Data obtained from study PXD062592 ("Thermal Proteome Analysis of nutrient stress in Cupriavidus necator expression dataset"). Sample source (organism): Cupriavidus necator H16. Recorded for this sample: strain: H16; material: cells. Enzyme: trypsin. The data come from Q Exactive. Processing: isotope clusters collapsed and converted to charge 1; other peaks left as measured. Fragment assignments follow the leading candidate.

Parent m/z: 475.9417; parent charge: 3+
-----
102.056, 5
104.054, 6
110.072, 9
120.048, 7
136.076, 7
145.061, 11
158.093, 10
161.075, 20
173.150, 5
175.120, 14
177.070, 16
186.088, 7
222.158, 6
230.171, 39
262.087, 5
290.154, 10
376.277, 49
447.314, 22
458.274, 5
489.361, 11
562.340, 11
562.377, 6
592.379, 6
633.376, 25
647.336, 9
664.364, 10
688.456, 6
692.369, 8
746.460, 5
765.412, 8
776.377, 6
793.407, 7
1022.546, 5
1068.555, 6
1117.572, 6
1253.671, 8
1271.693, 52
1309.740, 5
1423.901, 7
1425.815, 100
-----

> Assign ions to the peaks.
{"1425.82": "parent", "376.28": "y1", "230.17": "tag ion", "664.36": "b3", "647.34": "b3-NH3", "765.41": "a4", "793.41": "b4", "136.08": "imm. Y", "776.38": "b4-NH3", "562.38": "y3", "102.06": "imm. E"}

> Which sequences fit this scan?
[TMT6plex]-YRDEASVK[TMT6plex] (near certain)

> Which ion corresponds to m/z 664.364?
m/z 664.364 = b3; the first 3 residues (YRD), charge 1+.

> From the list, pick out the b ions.
b3 and b4.

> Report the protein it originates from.
Pyruvate dehydrogenase E1 component subunit alpha (bkdA1, Q0JZ09), residues 272 to 279.